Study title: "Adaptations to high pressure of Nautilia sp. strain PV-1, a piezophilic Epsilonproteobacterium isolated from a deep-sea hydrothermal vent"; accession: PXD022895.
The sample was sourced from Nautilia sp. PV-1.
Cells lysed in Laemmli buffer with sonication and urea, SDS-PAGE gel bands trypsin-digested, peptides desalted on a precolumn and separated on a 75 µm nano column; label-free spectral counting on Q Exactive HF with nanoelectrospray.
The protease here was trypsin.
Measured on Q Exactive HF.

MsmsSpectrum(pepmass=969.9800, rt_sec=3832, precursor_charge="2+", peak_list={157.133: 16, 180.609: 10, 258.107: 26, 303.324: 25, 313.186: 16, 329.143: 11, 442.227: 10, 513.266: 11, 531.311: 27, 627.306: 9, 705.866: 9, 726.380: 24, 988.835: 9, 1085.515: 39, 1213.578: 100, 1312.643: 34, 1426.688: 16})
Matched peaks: 531.311 [y5] | 1085.515 [y10] | 1213.578 [y12 +GA] | 1312.643 [y13 +V] | 1426.688 [y14 +N] | 313.186 [b3 +AIQ] | 442.227 [b4 +E] | 513.266 [b5 +A] | 627.306 [b6 +N] | 726.380 [b7 +V] | 157.133 [a2] | 258.107 [internal-QE] | 329.143 [internal-QEA]
Proposed sequence: AIQEANVGANPNNDGDVIK (confidence 0.90)
Modified residues: none; Theoretical neutral mass: 1937.9443 Da; Precursor mass error: +0.6 ppm; Bond coverage: 7 of 18; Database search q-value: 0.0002